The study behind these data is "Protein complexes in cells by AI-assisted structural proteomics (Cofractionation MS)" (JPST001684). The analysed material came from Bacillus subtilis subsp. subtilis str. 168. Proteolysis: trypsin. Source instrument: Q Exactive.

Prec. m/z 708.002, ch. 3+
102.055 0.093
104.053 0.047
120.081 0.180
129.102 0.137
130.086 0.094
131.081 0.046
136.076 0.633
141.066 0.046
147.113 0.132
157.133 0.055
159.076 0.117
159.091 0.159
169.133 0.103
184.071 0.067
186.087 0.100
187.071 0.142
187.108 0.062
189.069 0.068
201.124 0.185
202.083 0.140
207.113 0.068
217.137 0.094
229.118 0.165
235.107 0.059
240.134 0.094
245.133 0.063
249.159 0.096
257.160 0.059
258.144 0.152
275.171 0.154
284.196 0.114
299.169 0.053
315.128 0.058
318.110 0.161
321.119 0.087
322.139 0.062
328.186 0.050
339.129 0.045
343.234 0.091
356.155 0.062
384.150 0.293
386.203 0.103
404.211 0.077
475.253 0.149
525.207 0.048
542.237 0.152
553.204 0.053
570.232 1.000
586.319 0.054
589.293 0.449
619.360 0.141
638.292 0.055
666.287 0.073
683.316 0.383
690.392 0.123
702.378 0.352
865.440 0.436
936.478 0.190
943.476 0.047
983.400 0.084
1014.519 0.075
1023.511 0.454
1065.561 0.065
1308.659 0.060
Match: [Gln->pyro-Glu]-QASNWLMGEVSAYLNAEQK, secure, 99%
PTMs: cyclisation to pyroglutamate on the N-terminus | Matched intensity: 84% | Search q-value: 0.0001 | Source protein: Aspartyl/glutamyl-tRNA(Asn/Gln) amidotransferase subunit B (gatB, O30509) | Organism: Bacillus subtilis | Order taken from the database: Q1-N4, G8-V10
Peak identities: 147.113 y1 | 275.171 y2 | 404.211 y3 | 475.253 y4 | 589.293 y5 | 702.378 y6 | 865.440 y7 | 936.478 y8 | 1023.511 y9 | 1308.659 y12 | 384.150 b4 | 570.232 b5 | 683.316 b6 | 129.102 y1-18 | 130.086 y1-17 | 257.160 y2-18 | 258.144 y2-17 | 386.203 y3-18 | 553.204 b5-17 | 666.287 b6-17 | 983.400 b9-17 | 356.155 a4 | 542.237 a5 | 131.081 internal AS-28 | 141.066 internal AS-18 | 159.076 internal AS | 184.071 internal SN-18 | 186.087 internal NA | 187.071 internal GE | 187.108 internal VS | 189.069 internal MG | 201.124 internal EV-28 | 202.083 internal SN | 207.113 internal AY-28 | 217.137 internal LM-28 | 229.118 internal EV | 235.107 internal AY | 245.133 internal LM | 299.169 internal LNA | 315.128 internal NAE | 318.110 internal MGE | 322.139 internal SAY | 102.055 imm. E | 104.053 imm. M | 136.076 imm. Y | 159.091 imm. W